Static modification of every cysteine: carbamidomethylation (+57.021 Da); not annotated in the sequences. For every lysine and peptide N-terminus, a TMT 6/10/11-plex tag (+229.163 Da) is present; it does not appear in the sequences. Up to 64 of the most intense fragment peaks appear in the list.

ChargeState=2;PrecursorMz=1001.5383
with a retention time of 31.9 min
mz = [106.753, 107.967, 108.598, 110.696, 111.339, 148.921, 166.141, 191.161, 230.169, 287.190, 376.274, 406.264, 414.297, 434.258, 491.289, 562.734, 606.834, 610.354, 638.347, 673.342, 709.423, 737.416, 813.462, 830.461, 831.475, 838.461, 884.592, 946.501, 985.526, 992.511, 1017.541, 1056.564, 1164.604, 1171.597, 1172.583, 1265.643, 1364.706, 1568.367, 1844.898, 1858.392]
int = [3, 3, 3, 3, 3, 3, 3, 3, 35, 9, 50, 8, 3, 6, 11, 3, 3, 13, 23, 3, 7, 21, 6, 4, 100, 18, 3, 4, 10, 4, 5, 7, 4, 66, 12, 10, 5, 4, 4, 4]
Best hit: GFGFVTFADPGSVDK
Match probability: 0.99
Mods: only the fixed ones
Chemical formula: C88[13C]8H142N18[15N]2O26
Calculated mass: 2001.0613 Da
Mass error: +0.4 ppm
Explained intensity: 83%
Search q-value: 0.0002
Source protein: RNA-binding protein Musashi homolog 2 (MSI2, A0A8V1AIS2)
Protein's organism: Gallus gallus
Neutral mass: 2001.062 Da
Peak labels: 376.27: y1+; 831.48: y6+; 946.50: y7+; 1017.54: y8+; 1164.60: y9+; 1265.64: y10+; 1364.71: y11+; 287.19: b1+; 434.26: b2+; 638.35: b4+; 737.42: b5+; 838.46: b6+; 985.53: b7+; 1056.56: b8+; 1171.60: b9+; 813.46: y6-H2O+; 406.26: a2+; 610.35: a4+; 709.42: a5+; 230.17: intact tag

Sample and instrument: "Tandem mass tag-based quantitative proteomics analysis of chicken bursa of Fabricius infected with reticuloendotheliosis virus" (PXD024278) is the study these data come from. The sample under study is from Gallus gallus. Experimental condition: strain: specific-pathogen-free chicken; material: bursa of Fabricius; fraction: 5. Cleaved with trypsin. These are HCD spectra acquired on Q Exactive Plus.